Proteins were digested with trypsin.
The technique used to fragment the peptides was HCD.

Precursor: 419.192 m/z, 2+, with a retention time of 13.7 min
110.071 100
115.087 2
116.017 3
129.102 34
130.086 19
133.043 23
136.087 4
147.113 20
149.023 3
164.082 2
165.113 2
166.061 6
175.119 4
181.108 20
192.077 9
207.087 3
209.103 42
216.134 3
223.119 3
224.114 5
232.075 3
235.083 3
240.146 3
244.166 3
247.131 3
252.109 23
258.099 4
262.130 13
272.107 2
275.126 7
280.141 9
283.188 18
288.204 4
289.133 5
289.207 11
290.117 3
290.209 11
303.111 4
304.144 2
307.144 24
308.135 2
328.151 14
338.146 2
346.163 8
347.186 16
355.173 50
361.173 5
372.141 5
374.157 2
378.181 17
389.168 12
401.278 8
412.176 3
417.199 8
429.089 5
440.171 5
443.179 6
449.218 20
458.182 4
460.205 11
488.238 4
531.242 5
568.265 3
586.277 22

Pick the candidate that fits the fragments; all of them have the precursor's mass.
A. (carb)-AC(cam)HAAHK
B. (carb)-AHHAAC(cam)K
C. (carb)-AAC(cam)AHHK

B
Match counts for b and y ions: 1 for A, 9 for B and 1 for C.

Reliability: very high
Fragment annotation: 110.071 -> imm. H, 129.102 -> y1-H2O, 130.086 -> y1-NH3, 133.043 -> imm. C(cam), 147.113 -> y1, 181.108 -> internal-HA-CO, 209.103 -> internal-HA, 224.114 -> a2, 232.075 -> internal-AC(cam), 247.131 -> internal-HH-CO, 252.109 -> b2, 275.126 -> internal-HH, 280.141 -> internal-HAA, 289.133 -> y2-H2O, 290.117 -> y2-NH3, 303.111 -> internal-AAC(cam), 307.144 -> y2, 346.163 -> internal-HHA, 361.173 -> a3, 378.181 -> y3, 389.168 -> b3, 417.199 -> internal-HHAA, 440.171 -> internal-HAAC(cam), 449.218 -> y4, 460.205 -> b4, 531.242 -> b5, 586.277 -> y5